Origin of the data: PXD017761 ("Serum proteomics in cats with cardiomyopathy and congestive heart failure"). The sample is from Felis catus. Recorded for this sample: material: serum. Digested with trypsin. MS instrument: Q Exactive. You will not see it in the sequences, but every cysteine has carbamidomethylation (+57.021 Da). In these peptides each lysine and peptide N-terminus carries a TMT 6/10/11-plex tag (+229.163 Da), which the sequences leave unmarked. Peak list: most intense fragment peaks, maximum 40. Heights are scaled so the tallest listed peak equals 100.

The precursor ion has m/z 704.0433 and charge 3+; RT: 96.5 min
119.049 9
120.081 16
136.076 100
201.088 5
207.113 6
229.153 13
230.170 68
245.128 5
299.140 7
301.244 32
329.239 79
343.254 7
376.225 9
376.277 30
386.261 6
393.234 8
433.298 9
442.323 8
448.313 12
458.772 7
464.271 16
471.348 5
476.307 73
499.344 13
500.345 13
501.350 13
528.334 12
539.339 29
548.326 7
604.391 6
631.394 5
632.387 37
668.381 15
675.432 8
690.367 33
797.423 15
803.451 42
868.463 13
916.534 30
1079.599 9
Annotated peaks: 376.277 (y1), 539.339 (y2), 668.381 (y3), 797.423 (y4), 868.463 (y5), 393.234 (b1), 464.271 (b2), 690.367 (b4), 803.451 (b5), 916.534 (b6), 1079.599 (b7), 201.088 (internal-AE), 136.076 (immonium Y), 230.170 (cleaved tag)
Sequence: YAPELLYYAEEYK
P(correct): 99%
Mods: only the fixed ones
Theoretical neutral mass: 2109.1076 Da
Mass error: +0.2 ppm
Matched intensity: 50%
Protein: Albumin (ALB, P49064)
Location: 174-186
Neutral mass: 2109.108 Da
Cleavage: one end was not made by the enzyme
Stretches of unproven order: P3-E4